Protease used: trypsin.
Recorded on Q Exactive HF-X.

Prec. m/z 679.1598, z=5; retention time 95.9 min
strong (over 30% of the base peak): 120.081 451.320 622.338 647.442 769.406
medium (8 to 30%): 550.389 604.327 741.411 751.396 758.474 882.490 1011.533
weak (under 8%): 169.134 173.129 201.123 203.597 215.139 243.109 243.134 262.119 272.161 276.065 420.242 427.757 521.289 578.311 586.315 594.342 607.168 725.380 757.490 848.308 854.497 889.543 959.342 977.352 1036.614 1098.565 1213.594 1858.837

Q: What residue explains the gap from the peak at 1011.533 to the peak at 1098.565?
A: The gap is 87.032, which matches serine (S), residue mass 87.032.

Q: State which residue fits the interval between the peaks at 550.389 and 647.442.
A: Gap of 97.053 observed, consistent with residue mass 97.053 for proline (P).

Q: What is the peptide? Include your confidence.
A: [+304.2071]-DTTFLESDC[+57.0215]DEQLLITVAFNQPVK[+304.2071]
ID confidence: firm, 99%

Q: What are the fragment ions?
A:
immonium F	120.081
internal-TV-CO	173.129
internal-TV	201.123
internal-IT	215.139
internal-NQ	243.109
internal-LE	243.134
internal-FN	262.119
internal-TVA	272.161
internal-DC[+57.0215]	276.065
b1	420.242
y1	451.320
b2	521.289
y2	550.389
a3	594.342
b3-H2O	604.327
b3	622.338
y3	647.442
a4	741.411
b4-H2O	751.396
y4-H2O	757.490
y4-NH3	758.474
b4	769.406
a5	854.497
b5	882.490
y5	889.543
b6	1011.533
y6	1036.614
b7	1098.565
b8	1213.594
b13	1858.837

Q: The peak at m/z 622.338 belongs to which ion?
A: m/z 622.338 is assigned as b3, that is, the first 3 residues (DTT), charge 1+.

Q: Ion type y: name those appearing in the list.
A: y1, y2, y3, y5 and y6.

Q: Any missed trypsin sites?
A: No missed sites.